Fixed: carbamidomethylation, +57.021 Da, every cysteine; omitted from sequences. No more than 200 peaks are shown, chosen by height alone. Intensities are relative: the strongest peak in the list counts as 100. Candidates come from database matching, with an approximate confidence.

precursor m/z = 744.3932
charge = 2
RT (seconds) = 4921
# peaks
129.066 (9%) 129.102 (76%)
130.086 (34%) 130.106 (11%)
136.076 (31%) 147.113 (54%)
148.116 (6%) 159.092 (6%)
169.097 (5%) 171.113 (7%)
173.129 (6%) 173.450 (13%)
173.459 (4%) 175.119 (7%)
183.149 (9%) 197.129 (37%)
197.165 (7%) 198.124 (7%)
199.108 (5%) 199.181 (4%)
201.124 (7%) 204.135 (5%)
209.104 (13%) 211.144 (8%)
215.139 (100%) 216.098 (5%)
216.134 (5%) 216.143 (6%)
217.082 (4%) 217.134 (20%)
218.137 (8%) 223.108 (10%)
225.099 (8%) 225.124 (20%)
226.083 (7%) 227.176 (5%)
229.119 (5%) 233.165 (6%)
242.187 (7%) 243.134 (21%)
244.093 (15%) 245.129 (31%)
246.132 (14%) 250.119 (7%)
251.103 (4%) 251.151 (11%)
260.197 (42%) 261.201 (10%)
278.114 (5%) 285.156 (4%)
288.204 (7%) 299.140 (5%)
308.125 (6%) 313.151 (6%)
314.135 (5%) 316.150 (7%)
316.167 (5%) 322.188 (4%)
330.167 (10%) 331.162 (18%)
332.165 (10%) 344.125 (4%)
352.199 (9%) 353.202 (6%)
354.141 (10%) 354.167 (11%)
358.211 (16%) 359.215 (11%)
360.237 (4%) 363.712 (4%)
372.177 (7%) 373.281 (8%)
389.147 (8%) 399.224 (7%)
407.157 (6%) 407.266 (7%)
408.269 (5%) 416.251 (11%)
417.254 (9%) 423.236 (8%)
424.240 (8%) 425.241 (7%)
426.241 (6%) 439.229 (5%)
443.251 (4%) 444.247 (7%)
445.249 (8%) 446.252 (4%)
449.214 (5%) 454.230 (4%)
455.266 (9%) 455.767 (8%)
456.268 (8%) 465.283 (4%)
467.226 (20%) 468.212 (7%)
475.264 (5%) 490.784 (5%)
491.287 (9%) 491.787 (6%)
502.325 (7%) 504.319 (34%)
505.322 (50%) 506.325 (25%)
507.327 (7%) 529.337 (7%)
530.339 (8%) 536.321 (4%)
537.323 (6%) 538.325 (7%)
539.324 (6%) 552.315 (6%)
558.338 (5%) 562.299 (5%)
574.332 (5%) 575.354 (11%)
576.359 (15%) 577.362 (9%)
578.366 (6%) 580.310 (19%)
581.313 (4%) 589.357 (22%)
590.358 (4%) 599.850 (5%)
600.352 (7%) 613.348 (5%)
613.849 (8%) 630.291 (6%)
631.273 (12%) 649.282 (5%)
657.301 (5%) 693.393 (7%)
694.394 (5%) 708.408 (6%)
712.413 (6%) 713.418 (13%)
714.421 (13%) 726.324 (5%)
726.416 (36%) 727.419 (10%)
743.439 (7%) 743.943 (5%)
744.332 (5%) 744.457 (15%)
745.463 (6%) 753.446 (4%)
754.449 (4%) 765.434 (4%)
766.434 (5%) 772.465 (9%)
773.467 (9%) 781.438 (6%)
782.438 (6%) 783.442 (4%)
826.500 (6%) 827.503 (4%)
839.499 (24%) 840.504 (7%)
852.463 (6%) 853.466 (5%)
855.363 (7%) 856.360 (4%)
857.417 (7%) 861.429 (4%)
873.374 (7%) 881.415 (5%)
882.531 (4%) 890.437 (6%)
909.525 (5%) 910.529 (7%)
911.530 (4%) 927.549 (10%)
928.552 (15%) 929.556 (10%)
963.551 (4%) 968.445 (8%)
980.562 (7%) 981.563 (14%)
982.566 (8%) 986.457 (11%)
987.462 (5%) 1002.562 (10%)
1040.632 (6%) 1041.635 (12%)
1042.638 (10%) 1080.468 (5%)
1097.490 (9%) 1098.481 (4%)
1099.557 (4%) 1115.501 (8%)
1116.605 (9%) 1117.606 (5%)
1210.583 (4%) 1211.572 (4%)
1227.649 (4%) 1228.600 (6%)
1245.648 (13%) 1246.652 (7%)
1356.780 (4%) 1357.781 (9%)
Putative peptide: EIENYLHSELLK
Confidence: 0.99
Other possibilities: n/a
Chemical formula: C67H106N16O22
Precursor mass error: +3.4 ppm
Explained intensity: 38%
Cleavages seen: 10 of 11
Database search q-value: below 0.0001
Source protein: Uncharacterized protein (HMPREF0397_1329, D5RDP4)
Fragment annotation: 129.102 y1-H2O, 130.086 y1-NH3, 130.106 y1-H2O isotope, 136.076 imm(Y), 147.113 y1, 148.116 y1 isotope, 215.139 a2, 216.143 a2 isotope, 225.124 b2-H2O, 242.187 y2-H2O, 243.134 b2, 260.197 y2, 261.201 y2 isotope, 330.167 int(SEL), 354.141 int(HSE), 354.167 b3-H2O, 363.712 y6²⁺, 372.177 b3, 373.281 y3, 389.147 int(ENY-H2O), 407.157 int(ENY), 443.251 int(SELL), 467.226 int(LHSE), 468.212 b4-H2O, 502.325 y4, 589.357 y5, 590.358 y5 isotope, 631.273 b5-H2O, 649.282 b5, 708.408 y6-H2O, 726.416 y6, 727.419 y6 isotope, 839.499 y7, 840.504 y7 isotope, 881.415 b7-H2O, 968.445 b8-H2O, 986.457 b8, 987.462 b8 isotope, 1002.562 y8, 1097.490 b9-H2O, 1115.501 b9, 1116.605 y9, 1117.606 y9 isotope, 1210.583 b10-H2O, 1227.649 y10-H2O, 1245.648 y10, 1246.652 y10 isotope

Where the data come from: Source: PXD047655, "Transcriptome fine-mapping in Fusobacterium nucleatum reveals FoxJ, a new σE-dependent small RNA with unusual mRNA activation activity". The origin of the sample is Fusobacterium nucleatum subsp. nucleatum ATCC 23726. Recorded for this sample: strain: ATCC 23726; material: cells; genome: NZ_CP028109.1. The protein sample was treated with trypsin for digestion. Mass spectrometer: Orbitrap Fusion. Fragmentation method: HCD.